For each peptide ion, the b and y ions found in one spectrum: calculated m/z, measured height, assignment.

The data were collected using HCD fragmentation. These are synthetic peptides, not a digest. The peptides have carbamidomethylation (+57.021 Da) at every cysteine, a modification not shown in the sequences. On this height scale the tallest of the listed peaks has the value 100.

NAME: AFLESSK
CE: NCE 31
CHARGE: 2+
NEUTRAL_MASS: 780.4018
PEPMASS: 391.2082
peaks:
147.113 (19.0) [y1],
219.113 (27.0) [b2],
234.145 (30.0) [y2],
282.155 (2.0) [y5^2],
321.177 (73.0) [y3],
355.690 (2.0) [y6^2],
450.219 (43.0) [y4],
563.304 (100.0) [y5],
710.372 (15.0) [y6]

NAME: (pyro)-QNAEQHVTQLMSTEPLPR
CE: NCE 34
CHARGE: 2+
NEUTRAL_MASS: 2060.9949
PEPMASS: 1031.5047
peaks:
175.119 (7.0) [y1],
226.082 (4.0) [b2],
272.172 (15.0) [y2],
297.119 (21.0) [b3],
426.162 (19.0) [b4],
482.309 (54.0) [y4],
554.221 (8.0) [b5],
611.351 (7.0) [y5],
691.279 (70.0) [b6],
712.399 (8.0) [y6],
754.898 (13.0) [y13^2],
790.348 (24.0) [b7],
799.431 (23.0) [y7],
891.396 (11.0) [b8],
930.471 (28.0) [y8],
1019.454 (10.0) [b9],
1043.555 (28.0) [y9],
1132.538 (13.0) [b10],
1171.614 (27.0) [y10],
1263.579 (5.0) [b11],
1272.662 (100.0) [y11],
1371.730 (47.0) [y12],
1508.789 (16.0) [y13],
1580.701 (5.0) [b14]

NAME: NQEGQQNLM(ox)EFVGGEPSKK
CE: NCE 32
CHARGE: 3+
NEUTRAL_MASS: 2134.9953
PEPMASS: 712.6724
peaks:
147.113 (8.0) [y1],
243.109 (45.0) [b2],
275.208 (5.0) [y2],
351.693 (3.0) [y7^2],
362.240 (4.0) [y3],
372.151 (16.0) [b3],
401.227 (5.0) [y8^2],
429.173 (5.0) [b4],
459.293 (68.0) [y4],
474.761 (2.0) [y9^2],
557.231 (9.0) [b5],
588.335 (4.0) [y5],
612.800 (7.0) [y11^2],
645.357 (14.0) [y6],
669.342 (6.0) [y12^2],
685.290 (6.0) [b6],
702.378 (100.0) [y7],
726.364 (7.0) [y13^2],
790.393 (6.0) [y14^2],
799.333 (13.0) [b7],
801.446 (47.0) [y8],
854.422 (2.0) [y15^2],
882.933 (17.0) [y16^2],
912.417 (8.0) [b8],
947.454 (15.0) [y17^2],
948.515 (25.0) [y9],
1077.557 (26.0) [y10],
1188.495 (5.0) [b10],
1224.593 (12.0) [y11],
1337.677 (5.0) [y12],
1451.720 (4.0) [y13]